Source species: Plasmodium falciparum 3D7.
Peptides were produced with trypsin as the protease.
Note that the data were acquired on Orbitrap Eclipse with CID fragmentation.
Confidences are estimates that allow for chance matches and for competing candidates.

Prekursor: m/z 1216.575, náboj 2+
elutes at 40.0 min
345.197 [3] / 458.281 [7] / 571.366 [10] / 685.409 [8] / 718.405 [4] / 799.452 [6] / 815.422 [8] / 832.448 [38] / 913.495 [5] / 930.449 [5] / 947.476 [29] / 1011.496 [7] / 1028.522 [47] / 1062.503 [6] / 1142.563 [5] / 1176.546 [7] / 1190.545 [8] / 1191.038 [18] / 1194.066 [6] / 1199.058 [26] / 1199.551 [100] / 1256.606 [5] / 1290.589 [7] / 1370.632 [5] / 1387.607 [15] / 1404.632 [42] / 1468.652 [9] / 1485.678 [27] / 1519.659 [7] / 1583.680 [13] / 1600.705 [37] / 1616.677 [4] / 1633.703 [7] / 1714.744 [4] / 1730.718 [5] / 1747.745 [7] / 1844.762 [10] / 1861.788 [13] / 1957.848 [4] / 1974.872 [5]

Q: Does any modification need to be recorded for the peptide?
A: Yes. To be listed: a TMT 6/10/11-plex tag on the N-terminus and a TMT 6/10/11-plex tag on K17.

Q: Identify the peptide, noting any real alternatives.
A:
1. [+229.1629]-DIINNNDNNNDDNNNNK[+229.1629] - 0.99

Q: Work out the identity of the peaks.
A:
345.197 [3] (b1) / 458.281 [7] (b2) / 571.366 [10] (b3) / 685.409 [8] (b4) / 718.405 [4] (y4) / 799.452 [6] (b5) / 815.422 [8] (y5-NH3) / 832.448 [38] (y5) / 913.495 [5] (b6) / 930.449 [5] (y6-NH3) / 947.476 [29] (y6) / 1011.496 [7] (b7-NH3) / 1028.522 [47] (b7) / 1062.503 [6] (y7) / 1142.563 [5] (b8) / 1176.546 [7] (y8) / 1190.545 [8] (?) / 1191.038 [18] (?) / 1194.066 [6] (?) / 1199.058 [26] (?) / 1199.551 [100] (?) / 1256.606 [5] (b9) / 1290.589 [7] (y9) / 1370.632 [5] (?) / 1387.607 [15] (y10-NH3) / 1404.632 [42] (y10) / 1468.652 [9] (b11-NH3) / 1485.678 [27] (b11) / 1519.659 [7] (y11) / 1583.680 [13] (b12-NH3) / 1600.705 [37] (b12) / 1616.677 [4] (y12-NH3) / 1633.703 [7] (y12) / 1714.744 [4] (b13) / 1730.718 [5] (y13-NH3) / 1747.745 [7] (y13) / 1844.762 [10] (y14-NH3) / 1861.788 [13] (y14) / 1957.848 [4] (y15-NH3) / 1974.872 [5] (y15)

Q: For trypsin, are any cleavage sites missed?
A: None.

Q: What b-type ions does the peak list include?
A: b1, b2, b3, b4, b5, b6, b7, b8, b9, b11, b12 and b13.